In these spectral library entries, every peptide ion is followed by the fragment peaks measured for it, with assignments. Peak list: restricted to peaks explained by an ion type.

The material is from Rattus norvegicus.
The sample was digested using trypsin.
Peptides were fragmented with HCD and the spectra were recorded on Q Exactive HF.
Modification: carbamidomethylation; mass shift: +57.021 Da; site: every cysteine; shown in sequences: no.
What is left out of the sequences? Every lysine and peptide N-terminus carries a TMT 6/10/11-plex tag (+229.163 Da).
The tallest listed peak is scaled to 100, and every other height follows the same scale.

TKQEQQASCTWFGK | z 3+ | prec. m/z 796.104
230.171 100 intact tag
376.276 58 y1
433.298 59 y2
537.322 18 b5²⁺
580.366 71 y3
601.352 49 b6²⁺
636.871 47 b7²⁺
680.387 15 b8²⁺
680.883 17 b8²⁺ M+1
760.401 25 b9²⁺
766.445 49 y4
790.094 22 p-H2O³⁺
790.424 47 p-NH3³⁺
810.928 29 b10²⁺
867.496 26 y5
1027.536 21 y6
1114.560 47 y7
Confidence: almost certain

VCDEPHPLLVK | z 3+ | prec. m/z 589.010
102.055 12 Imm-E
110.072 65 Imm-H
183.149 34 int PL-CO
207.124 20 int PH-CO
211.144 29 int PL
230.171 49 intact tag
235.121 35 int PH
324.227 13 int PLL
329.241 10 b1
376.276 81 y1
399.789 13 y5²⁺
475.345 48 y2
484.232 33 b6²⁺
604.296 63 b3
645.844 7 b9²⁺
646.341 7 b9²⁺ M+1
701.521 23 y4
705.347 15 a4
733.338 83 b4
798.568 100 y5
830.392 18 b5
939.453 15 a6
967.451 35 b6
Confidence: almost certain